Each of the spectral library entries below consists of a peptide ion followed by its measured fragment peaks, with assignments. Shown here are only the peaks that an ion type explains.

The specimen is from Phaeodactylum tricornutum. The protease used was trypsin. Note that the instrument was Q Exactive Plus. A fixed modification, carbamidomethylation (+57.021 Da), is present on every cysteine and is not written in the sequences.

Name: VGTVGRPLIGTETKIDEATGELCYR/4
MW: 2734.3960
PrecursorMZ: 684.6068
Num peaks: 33
201.12 9 internal TV
229.12 7 internal ID
230.15 29 a3
240.13 23 b3-18
245.07 9 internal DE
258.14 16 b3
338.18 24 y2
481.18 7 y3-17
498.21 53 y3
570.33 10 b6
611.29 68 y4
727.84 7 y12^2+
740.33 28 y5
762.45 8 b8-18
778.37 7 y13^2+
780.47 13 b8
793.73 11 y21^3+
797.35 100 y6
879.45 16 y24^3+
893.56 11 b9
898.40 67 y7
921.92 8 y16^2+
951.42 6 y8-18
969.44 49 y8
1080.47 15 y9-18
1098.48 38 y9
1180.67 7 b12
1181.66 7 b12 isotope
1195.50 12 y10-18
1213.51 89 y10
1281.71 7 b13
1308.58 7 y11-18
1326.59 52 y11
How sure: very strong

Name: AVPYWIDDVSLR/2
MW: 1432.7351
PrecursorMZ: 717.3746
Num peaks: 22
158.09 5 y1-17
159.09 29 W immonium
171.11 9 b2
175.12 24 y1
197.13 3 internal VP
201.12 11 internal SL
229.12 6 internal ID
233.13 76 internal PY-28
261.12 53 internal PY
288.20 5 y2
322.15 4 internal YW-28
350.15 7 internal YW
375.23 6 y3
447.20 26 internal PYW
474.30 20 y4
589.33 19 y5
632.32 24 y10^2+
704.35 43 y6
817.44 63 y7
1003.52 100 y8
1166.58 31 y9
1263.63 22 y10
How sure: very strong

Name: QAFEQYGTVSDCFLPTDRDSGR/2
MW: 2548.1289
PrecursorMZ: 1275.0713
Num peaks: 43
175.12 9 y1
182.09 2 b2-18
200.10 2 b2
232.14 4 y2
258.11 2 internal EQ
277.12 5 internal FE
302.15 2 y3-17
319.17 49 y3
330.14 2 b3-17
347.17 4 b3
405.17 3 internal FEQ
416.19 3 y4-18
434.20 9 y4
458.20 3 b4-18
459.19 4 b4-17
476.21 4 b4
572.29 5 y5-18
573.28 5 y5-17
587.24 6 b5-17
590.30 24 y5
662.31 13 y11^2+
750.31 6 b6-17
885.41 2 y8-18
886.40 16 y8-17
903.43 5 y8
999.48 4 y9-17
1006.46 5 b9-18
1024.47 2 b9
1028.95 4 y18-17^2+
1037.46 7 y18^2+
1093.47 2 y19-17^2+
1208.52 5 b11-18
1226.52 4 b11
1266.57 100 p-17^2+
1305.61 6 y11-18
1306.59 9 y11-17
1323.61 17 y11
1508.64 5 y13-17
1509.65 5 y13-17 isotope
2213.95 4 b19-17
2214.94 7 b19-17 isotope
2230.95 5 b19
2231.94 9 b19 isotope
How sure: very strong

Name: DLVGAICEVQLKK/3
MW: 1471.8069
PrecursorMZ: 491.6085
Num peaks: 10
102.06 15 E immonium
129.10 46 y1-18
130.09 18 y1-17
147.11 25 y1
201.12 100 a2
229.12 25 b2
509.29 6 y8^2+
573.32 12 y10^2+
615.41 5 y5
904.49 22 y7
How sure: very strong

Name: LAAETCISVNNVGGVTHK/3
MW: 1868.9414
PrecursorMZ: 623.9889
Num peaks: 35
129.10 38 y1-18
130.09 14 y1-17
133.04 9 C(cam) immonium
143.08 12 internal AA
147.11 20 y1
157.13 71 a2
159.11 9 internal SV-28
173.09 14 internal AE-28
185.13 72 b2
187.11 9 internal SV
201.09 22 internal AE
201.12 9 internal IS
229.09 12 internal NN
239.11 11 internal TH
246.13 20 internal CI-28
256.17 18 b3
262.09 20 internal TC
266.16 13 y2-18
272.12 7 internal AAE
274.12 8 internal CI
284.17 25 y2
373.17 8 internal AAET
375.17 9 internal TCI
385.22 28 y3
541.31 12 y5
580.32 13 y6-18
598.33 100 y6
697.40 17 y7
811.44 16 y8
908.46 12 y9-17
925.49 37 y9
1024.56 16 y10
1094.57 13 y11-17
1111.59 43 y11
1224.67 13 y12
How sure: very strong